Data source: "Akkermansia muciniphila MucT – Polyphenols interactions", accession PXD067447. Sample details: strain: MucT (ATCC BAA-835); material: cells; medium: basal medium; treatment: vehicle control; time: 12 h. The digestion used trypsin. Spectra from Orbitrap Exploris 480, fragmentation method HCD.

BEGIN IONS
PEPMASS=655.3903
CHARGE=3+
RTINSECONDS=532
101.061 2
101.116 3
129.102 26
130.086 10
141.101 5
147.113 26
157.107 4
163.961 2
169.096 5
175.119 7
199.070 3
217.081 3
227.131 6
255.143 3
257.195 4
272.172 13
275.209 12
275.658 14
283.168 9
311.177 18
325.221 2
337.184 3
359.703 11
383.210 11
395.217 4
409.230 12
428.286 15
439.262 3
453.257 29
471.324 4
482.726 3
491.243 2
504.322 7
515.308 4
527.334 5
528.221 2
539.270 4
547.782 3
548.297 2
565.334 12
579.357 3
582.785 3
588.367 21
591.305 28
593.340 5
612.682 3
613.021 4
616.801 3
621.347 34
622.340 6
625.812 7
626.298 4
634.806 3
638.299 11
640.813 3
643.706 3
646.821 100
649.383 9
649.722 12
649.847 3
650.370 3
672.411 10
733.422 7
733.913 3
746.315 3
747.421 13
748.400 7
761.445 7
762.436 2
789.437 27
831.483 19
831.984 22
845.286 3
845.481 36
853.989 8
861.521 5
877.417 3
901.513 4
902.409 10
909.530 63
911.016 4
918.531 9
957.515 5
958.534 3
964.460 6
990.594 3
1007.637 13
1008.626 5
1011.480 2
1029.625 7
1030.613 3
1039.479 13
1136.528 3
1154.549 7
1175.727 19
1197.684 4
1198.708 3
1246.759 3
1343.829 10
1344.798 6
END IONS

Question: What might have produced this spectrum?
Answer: {"RAPQPAPAPAPSRPVPVKK": "99%"}

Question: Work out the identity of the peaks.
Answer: 147.113 [y1], 275.209 [y2], 471.324 [y4], 1007.637 [y9], 504.322 [y9++], 1175.727 [y11], 588.367 [y11++], 1246.759 [y12], 672.411 [y13++], 453.257 [b4], 227.131 [b4++], 275.658 [b5++], 621.347 [b6], 311.177 [b6++], 359.703 [b7++], 789.437 [b8], 747.421 [b15++], 845.481 [b17++], 909.530 [b18++], 129.102 [y1-H2O], 130.086 [y1-NH3], 257.195 [y2-H2O], 579.357 [y11-H2O++], 761.445 [a8], 649.383 [precursor-H2O+++], 141.101 [AP-CO internal], 169.096 [AP internal], 325.221 [PVK internal], 649.722 [precursor-H2O+++ iso1]
Likely interfering peptide: ESLSEAERHPR (2+, m/z 655.83): 175.119 [y1], 217.081 [b2], 272.172 [y2], 409.230 [y3], 565.334 [y4], 746.315 [b7], 1039.479 [b9], 1136.528 [b10]